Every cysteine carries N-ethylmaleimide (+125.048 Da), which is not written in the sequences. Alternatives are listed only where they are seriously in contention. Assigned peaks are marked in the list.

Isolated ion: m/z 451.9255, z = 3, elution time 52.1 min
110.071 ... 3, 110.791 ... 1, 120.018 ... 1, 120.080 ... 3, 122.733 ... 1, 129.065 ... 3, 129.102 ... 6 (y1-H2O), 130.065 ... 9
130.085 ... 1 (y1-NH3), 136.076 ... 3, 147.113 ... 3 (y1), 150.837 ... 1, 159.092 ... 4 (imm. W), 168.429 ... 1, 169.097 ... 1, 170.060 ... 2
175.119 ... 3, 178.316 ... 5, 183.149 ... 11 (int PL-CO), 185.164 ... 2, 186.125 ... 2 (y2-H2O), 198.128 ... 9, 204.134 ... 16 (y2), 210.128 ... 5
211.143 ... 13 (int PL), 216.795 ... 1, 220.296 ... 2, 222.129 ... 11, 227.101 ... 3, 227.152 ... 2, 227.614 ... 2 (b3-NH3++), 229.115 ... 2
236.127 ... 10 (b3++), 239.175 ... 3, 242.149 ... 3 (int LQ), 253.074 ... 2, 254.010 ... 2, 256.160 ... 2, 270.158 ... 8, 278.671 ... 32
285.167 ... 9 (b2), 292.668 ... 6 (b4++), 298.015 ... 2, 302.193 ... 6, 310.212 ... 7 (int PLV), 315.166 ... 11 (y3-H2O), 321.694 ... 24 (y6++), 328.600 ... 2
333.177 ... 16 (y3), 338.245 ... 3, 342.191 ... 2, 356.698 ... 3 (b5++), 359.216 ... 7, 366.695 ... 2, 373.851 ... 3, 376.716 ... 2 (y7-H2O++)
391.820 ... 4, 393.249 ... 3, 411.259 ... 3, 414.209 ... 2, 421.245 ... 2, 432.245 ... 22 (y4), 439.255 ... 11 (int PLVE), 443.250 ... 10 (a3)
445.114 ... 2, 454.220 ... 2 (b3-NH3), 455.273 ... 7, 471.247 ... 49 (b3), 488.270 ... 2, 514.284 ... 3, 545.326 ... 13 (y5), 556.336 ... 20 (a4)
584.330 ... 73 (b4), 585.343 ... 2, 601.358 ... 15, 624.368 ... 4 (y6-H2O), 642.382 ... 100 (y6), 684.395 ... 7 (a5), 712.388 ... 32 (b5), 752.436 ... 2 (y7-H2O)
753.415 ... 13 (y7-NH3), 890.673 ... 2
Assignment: RQWLQPLVEGK
Posterior probability: 99%
Mods: none
Error: -1.3 ppm
Intensity explained: 72%
Backbone bonds with an ion: 9 of 10
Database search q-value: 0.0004
Precursor neutral mass: 1352.755 Da
Order taken from the database: R1-Q2

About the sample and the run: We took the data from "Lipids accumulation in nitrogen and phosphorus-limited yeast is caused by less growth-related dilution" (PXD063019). The study's record names Yarrowia lipolytica and Rhodotorula toruloides. Recorded for this sample: strain: IFO0880; material: cells; method: label-free data-dependent acquisition, Orbitrap Fusion Lumos. Digestion: trypsin. Fragmentation = HCD.